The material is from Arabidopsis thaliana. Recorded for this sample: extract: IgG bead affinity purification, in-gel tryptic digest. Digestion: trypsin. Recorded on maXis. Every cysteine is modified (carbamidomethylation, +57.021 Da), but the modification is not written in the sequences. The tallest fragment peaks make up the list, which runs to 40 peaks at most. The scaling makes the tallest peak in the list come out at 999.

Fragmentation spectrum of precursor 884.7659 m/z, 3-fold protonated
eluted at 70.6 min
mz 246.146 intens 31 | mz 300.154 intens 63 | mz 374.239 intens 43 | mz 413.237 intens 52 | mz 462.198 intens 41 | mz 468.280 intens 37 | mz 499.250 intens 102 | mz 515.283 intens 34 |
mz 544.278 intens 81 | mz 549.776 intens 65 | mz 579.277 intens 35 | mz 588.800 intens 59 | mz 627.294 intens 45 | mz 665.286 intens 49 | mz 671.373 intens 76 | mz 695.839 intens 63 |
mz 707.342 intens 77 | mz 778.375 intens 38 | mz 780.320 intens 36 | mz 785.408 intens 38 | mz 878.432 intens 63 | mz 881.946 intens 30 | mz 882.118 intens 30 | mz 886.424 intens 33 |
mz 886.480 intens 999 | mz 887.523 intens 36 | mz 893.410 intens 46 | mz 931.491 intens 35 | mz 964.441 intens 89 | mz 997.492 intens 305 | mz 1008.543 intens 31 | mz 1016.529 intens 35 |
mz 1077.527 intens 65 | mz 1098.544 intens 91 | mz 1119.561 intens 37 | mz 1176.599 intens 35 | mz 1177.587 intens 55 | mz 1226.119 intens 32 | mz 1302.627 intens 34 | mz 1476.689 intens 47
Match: AIDLMYDAALVSSGFTPDNPAELGGK
Estimated confidence: 99%
Modified residues: none | Calculated monoisotopic mass: 2651.2789 Da | Error: -1.1 ppm | Intensity explained: 41% | Bond coverage: 14 of 25 | Observed mass: 2651.276 Da
What each peak is:
| m/z | ion |
|---|---|
| 300.154 | b3 |
| 374.239 | y4 |
| 413.237 | b4 |
| 499.250 | y10²⁺ |
| 544.278 | b5 |
| 549.776 | y11²⁺ |
| 671.373 | y7 |
| 707.342 | b6 |
| 785.408 | y8 |
| 893.410 | b8 |
| 964.441 | b9 |
| 997.492 | y10 |
| 1077.527 | b10 |
| 1098.544 | y11 |
| 1176.599 | b11 |
| 1302.627 | y13 |
| 1476.689 | y15 |